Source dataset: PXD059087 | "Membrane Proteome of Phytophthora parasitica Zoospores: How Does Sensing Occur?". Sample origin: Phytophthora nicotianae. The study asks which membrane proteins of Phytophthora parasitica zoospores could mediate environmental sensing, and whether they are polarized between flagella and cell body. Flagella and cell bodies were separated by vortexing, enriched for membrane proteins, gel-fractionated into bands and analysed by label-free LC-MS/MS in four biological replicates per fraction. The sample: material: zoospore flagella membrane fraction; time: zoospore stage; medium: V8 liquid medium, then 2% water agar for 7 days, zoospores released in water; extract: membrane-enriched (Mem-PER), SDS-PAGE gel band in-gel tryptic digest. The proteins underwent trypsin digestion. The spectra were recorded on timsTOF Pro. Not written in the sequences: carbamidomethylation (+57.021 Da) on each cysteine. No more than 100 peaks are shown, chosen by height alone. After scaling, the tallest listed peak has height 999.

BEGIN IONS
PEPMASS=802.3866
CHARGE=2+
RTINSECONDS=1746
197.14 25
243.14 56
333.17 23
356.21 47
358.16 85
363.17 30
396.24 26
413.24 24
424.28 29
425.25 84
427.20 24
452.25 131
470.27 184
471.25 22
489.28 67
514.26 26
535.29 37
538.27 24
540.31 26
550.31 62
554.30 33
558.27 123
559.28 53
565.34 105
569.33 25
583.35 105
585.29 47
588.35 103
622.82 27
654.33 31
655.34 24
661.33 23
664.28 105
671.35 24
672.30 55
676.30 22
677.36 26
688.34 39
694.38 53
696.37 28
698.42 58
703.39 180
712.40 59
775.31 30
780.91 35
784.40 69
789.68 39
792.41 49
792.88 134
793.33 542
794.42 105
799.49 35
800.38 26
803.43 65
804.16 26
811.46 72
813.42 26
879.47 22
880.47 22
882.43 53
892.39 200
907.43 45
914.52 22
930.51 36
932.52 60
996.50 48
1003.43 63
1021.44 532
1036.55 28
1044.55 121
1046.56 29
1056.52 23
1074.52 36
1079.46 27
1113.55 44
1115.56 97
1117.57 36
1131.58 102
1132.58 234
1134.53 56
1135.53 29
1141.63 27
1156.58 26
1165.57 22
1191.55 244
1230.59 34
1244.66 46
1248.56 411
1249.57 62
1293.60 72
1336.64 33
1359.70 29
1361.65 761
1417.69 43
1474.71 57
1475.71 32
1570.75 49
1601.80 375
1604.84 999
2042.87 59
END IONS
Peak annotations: 333.17 y3 +GEK | 664.28 y6 +TDD | 793.33 y7 +E | 892.39 y8 +V | 1021.44 y9 +E | 1134.53 y10 +I | 1191.55 y11 +G | 1248.56 y12 +G | 1361.65 y13 +L | 413.24 b4 | 470.27 b5 +G | 583.35 b6 +I | 712.40 b7 +E | 811.46 b8 +V | 1156.58 b11 +ETD | 775.31 y7-H2O | 1003.43 y9-H2O | 452.25 b5-H2O | 565.34 b6-H2O | 694.38 b7-H2O | 1135.53 y10 isotope | 1249.57 y12 isotope
Leading candidate: ELLGGIEVETDDGEK - very strong
Chemical formula: C67H110N16O29
Calculated monoisotopic mass: 1602.7625 Da
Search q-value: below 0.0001
Observed mass: 1602.759 Da
Order taken from the database: E1-L2, T10-D11, G13-K15
Likely co-fragmented peptide: EIDISNQVDVSNLR/2 at m/z 801.42, with 358.16 b3 | 471.25 b4 | 489.28 y4 | 588.35 y5 | 800.38 b7 | 930.51 y8 | 1044.55 y9 | 1113.55 b10 | 1131.58 y10 | 1244.66 y11 | 1359.70 y12